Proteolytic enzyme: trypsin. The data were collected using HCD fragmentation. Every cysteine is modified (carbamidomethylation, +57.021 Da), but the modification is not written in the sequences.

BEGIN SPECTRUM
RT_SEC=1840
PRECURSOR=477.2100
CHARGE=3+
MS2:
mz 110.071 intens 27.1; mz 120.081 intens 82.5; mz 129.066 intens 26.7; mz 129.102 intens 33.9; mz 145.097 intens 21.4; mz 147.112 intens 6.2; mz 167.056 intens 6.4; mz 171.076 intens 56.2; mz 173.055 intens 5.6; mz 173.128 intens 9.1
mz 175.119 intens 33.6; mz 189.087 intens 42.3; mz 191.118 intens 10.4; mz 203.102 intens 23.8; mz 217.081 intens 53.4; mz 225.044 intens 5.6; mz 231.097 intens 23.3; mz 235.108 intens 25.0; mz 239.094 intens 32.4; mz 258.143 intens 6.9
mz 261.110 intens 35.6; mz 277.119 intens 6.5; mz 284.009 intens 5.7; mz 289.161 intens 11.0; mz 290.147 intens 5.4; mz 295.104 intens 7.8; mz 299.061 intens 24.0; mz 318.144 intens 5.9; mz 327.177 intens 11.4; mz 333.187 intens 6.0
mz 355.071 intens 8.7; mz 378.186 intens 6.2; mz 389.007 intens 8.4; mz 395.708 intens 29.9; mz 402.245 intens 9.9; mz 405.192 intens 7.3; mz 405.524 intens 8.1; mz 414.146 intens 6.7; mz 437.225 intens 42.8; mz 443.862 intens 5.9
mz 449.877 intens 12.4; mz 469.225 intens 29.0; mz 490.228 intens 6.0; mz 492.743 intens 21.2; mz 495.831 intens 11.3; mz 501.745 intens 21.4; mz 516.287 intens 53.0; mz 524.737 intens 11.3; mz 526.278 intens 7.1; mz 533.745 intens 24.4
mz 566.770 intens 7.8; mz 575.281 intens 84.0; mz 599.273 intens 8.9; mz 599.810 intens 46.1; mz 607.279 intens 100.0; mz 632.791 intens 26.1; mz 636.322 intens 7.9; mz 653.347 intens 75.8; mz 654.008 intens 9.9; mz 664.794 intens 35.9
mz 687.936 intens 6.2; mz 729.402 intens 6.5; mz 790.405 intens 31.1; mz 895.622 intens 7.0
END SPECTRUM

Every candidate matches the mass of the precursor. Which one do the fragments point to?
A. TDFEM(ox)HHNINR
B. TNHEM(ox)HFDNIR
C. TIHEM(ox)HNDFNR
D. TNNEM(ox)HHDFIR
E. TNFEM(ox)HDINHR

TDFEM(ox)HHNINR, option A.

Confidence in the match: 90%
Assigned peaks:
ion	m/z
imm. H	110.071
imm. F	120.081
y1	175.119
a2	189.087
b2	217.081
FE internal	277.119
y2	289.161
y5++	327.177
y6++	395.708
y3	402.245
EM(ox)H internal	414.146
y7-CH4SO++	437.225
y7++	469.225
y8-CH4SO++	501.745
y4	516.287
y8-H2O++	524.737
y8++	533.745
y9-CH4SO++	575.281
y9++	607.279
y10-CH4SO++	632.791
y5-NH3	636.322
y5	653.347
y10++	664.794
y6	790.405